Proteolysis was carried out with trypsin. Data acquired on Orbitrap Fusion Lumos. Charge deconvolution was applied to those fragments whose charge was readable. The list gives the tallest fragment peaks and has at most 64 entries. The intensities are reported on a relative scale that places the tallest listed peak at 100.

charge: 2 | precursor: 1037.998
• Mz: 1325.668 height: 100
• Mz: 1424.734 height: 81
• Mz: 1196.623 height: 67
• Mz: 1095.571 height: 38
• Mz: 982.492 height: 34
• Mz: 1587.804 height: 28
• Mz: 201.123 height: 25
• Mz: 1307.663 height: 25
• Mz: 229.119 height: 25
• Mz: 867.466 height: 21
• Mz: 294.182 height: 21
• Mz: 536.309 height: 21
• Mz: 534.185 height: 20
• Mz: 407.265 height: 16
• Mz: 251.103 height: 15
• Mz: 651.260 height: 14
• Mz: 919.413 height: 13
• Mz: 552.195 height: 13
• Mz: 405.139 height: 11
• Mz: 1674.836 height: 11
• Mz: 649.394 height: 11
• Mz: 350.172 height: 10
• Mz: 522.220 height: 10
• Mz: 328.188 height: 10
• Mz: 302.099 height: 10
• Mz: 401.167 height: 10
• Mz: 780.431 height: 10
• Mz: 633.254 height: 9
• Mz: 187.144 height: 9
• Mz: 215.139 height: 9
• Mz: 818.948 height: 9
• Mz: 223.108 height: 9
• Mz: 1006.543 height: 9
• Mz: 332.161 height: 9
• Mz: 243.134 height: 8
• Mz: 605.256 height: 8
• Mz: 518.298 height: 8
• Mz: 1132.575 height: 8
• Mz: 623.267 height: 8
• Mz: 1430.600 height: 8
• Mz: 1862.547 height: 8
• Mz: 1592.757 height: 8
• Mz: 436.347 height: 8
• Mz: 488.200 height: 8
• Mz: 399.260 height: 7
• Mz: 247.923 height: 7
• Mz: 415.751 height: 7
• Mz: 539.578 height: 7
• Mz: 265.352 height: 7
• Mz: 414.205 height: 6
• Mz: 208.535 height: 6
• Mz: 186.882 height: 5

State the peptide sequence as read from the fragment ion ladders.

Precursor (2+) at m/z 1037.998: neutral mass 2073.981 Da.

Reading from the C-terminal end, the y series starts at water plus a proton (19.018):
y2 294.182: +275.164 = a gap (could be F + K, in either order)
y3 407.265: +113.083 = L/I
y4 536.309: +129.044 = E
y5 649.394: +113.085 = L/I
y6 780.431: +131.037 = M
y7 867.466: +87.035 = S
y8 982.492: +115.026 = D
y9 1095.571: +113.079 = L/I
y10 1196.623: +101.052 = T
y11 1325.668: +129.045 = E
y12 1424.734: +99.066 = V
y13 1587.804: +163.070 = Y
y14 1674.836: +87.032 = S
The gap from the last y ion to the whole peptide (MH+) is 400.15, which corresponds to a gap, left open

Take a proton (1.007) as the start and read the b series from the N-terminus:
b2 229.119: +228.112 = a gap (could be D + L/I, or E + V, or M + P, in either order)
b4 401.167: +172.048 = a gap (could be D + G, in either order)
b5 488.200: +87.033 = S
b6 651.260: +163.060 = Y

Reading, N- to C-terminus: [gap 228.112][gap 172.048]SYVETLDSMLEL[gap 275.164] (unresolved stretches are given as masses). Read L as L or I.

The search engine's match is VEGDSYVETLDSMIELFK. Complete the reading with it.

Gap 228.112 -> VE (228.111)
Gap 172.048 -> GD (172.048)
Gap 275.164 -> FK (275.163)
The peptide's calculated mass is 2073.982 Da.

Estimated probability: 99%
Labelled peaks: int. TL-CO (187.144) | a2 (201.123) | int. TL (215.139) | int. SY-CO (223.108) | b2 (229.119) | int. IE (243.134) | int. SY (251.103) | y2 (294.182) | int. EGD (302.099) | int. SYV-H2O (332.161) | int. SYV (350.172) | b4 (401.167) | y3 (407.265) | b5 (488.200) | y4-H2O (518.298) | y4 (536.309) | a6 (623.267) | b6-H2O (633.254) | y5 (649.394) | b6 (651.260) | y6 (780.431) | y7 (867.466) | y8 (982.492) | y9 (1095.571) | y10 (1196.623) | y11-H2O (1307.663) | y11 (1325.668) | y12 (1424.734) | y13 (1587.804) | y14 (1674.836)